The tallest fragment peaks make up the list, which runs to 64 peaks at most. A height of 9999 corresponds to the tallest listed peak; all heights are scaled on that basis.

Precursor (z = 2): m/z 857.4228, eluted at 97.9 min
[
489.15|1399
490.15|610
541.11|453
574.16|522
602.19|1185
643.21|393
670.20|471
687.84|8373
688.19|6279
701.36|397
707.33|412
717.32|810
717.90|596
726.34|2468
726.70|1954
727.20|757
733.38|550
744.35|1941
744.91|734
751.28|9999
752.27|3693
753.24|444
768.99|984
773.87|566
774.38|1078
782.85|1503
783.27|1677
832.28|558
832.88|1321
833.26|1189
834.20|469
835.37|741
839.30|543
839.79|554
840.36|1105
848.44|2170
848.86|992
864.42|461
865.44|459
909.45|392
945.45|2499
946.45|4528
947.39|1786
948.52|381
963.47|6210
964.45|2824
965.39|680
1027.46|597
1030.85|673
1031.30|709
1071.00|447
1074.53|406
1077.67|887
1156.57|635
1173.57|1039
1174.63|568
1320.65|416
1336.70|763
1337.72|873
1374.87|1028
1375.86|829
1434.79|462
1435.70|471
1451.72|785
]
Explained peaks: 541.11 [y4]; 751.28 [y6]; 864.42 [y7]; 1027.46 [y8]; 963.47 [b8]; 1173.57 [b10]; 1336.70 [b11]; 1451.72 [b12]; 726.34 [b12^2]; 782.85 [b13^2]; 733.38 [y6-H2O]; 670.20 [b6-NH3]; 832.28 [b7-H2O]; 833.26 [b7-NH3]; 945.45 [b8-H2O]; 946.45 [b8-NH3]; 1156.57 [b10-NH3]; 1434.79 [b12-NH3]; 848.44 [p-H2O^2]; 752.27 [y6 M+1]; 834.20 [b7-NH3 M+1]; 947.39 [b8-NH3 M+1]; 964.45 [b8 M+1]; 1174.63 [b10 M+1]; 1435.70 [b12-NH3 M+1]
Candidate: QKVESDYLPLYDLM - almost certain, 99%
Modifications: none | Chemical formula: C78H120N16O25S | Theoretical neutral mass: 1712.8331 Da | Mass error: -1.2 ppm | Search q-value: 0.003 | Neutral mass: 1712.831 Da | Peptide ends: one end was not made by the enzyme

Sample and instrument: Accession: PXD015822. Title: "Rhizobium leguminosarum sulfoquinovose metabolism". The sample was prepared from Rhizobium cf. leguminosarum. Conditions of this sample: material: whole cell lysate; treatment: sulfoquinovose. The protein sample was treated with trypsin for digestion. Recorded with CID fragmentation (instrument: LTQ Orbitrap Elite). Fragment m/z values are accurate only to about 0.5.